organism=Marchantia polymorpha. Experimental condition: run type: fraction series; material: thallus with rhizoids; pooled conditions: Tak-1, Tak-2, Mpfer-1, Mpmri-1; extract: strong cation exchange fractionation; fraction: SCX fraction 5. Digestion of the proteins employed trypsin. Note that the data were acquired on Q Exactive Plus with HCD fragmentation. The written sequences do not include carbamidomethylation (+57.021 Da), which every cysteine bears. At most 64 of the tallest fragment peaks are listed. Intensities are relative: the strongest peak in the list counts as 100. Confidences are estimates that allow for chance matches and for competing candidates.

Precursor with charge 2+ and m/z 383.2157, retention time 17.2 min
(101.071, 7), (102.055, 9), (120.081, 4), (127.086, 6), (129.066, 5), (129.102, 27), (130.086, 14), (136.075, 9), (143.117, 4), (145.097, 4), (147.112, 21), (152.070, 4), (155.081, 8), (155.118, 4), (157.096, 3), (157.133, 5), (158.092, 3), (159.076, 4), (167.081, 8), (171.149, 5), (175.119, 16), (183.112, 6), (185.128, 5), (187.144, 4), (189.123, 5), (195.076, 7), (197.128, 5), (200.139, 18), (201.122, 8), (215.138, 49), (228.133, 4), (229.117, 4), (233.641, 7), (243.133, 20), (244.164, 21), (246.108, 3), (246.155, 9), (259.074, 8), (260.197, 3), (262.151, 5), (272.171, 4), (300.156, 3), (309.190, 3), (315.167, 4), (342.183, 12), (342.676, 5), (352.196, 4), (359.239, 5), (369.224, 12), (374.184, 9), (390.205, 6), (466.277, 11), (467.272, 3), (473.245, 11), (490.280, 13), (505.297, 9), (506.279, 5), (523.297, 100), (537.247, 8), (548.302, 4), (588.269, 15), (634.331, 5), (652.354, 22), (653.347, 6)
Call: IEGPPPR
Assignment confidence: 99%
Other possibilities: none found
Theoretical neutral mass: 764.4181 Da
Precursor mass error: -1.6 ppm
Matched intensity: 41%
Observed mass: 764.417 Da
Stretches of unproven order: I1-E2
Ions assigned:
- y1 +R, 175.119
- y2 +P, 272.171
- y3 +P, 369.224
- y4 +P, 466.277
- y4^2, 233.641
- y5 +G, 523.297
- y5^2, 262.151
- b2 +IE, 243.133
- b3 +G, 300.156
- y1-17, 158.092
- y3-17, 352.196
- y6-18, 634.331
- a2, 215.138
- internal GP-28, 127.086
- internal GP, 155.081
- imm(E), 102.055